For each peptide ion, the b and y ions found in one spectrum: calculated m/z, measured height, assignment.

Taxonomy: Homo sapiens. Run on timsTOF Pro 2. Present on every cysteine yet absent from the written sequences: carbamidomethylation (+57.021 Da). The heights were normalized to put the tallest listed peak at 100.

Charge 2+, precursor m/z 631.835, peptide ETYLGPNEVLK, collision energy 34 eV
231.098 52 b2
260.197 77 y2
359.265 20 y3
394.161 48 b3
507.245 23 b4
564.266 36 b5
699.404 61 y6
756.425 100 y7
869.509 40 y8
1032.572 21 y9
1133.620 20 y10

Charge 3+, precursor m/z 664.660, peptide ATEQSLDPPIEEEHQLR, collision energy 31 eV
430.193 39 b4
517.225 26 b5
624.323 100 y10^2
630.309 36 b6
745.336 24 b7
781.894 37 y13^2
811.406 23 y6
845.923 53 y14^2
910.445 41 y15^2
1150.585 35 y9
1247.638 17 y10
1362.665 20 y11

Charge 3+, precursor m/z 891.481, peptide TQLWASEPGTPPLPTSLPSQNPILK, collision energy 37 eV
230.114 43 b2
260.197 75 y2
343.198 73 b3
448.764 33 y8^2
470.334 100 y4
505.306 93 y9^2
600.314 34 b5
647.872 57 y12^2
687.346 67 b6
801.467 58 y15^2
816.389 61 b7
896.520 54 y8
929.028 67 y18^2
970.463 43 b9
993.549 40 y19^2
1009.604 25 y9
1071.510 52 b10
1096.636 92 y10
1294.737 72 y12

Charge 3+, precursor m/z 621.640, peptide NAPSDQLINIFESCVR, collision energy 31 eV
521.250 66 y4
613.258 42 b6
650.293 68 y5
726.342 40 b7
797.361 100 y6
839.417 75 y14^2
839.426 5 b8
910.445 53 y7
1066.553 10 b10
1137.572 44 y9

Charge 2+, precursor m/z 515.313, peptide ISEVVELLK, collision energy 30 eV
201.123 28 b2
330.166 32 b3
373.281 23 y3
429.234 21 b4
502.324 48 y4
601.392 25 y5
657.345 17 b6
700.460 38 y6
770.429 15 b7
829.503 33 y7
916.535 100 y8

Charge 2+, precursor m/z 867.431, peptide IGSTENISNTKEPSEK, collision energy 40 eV
488.235 63 b5
589.283 90 y5
715.362 81 b7
717.378 71 y6
818.425 100 y7
1019.500 62 y9
1132.584 48 y10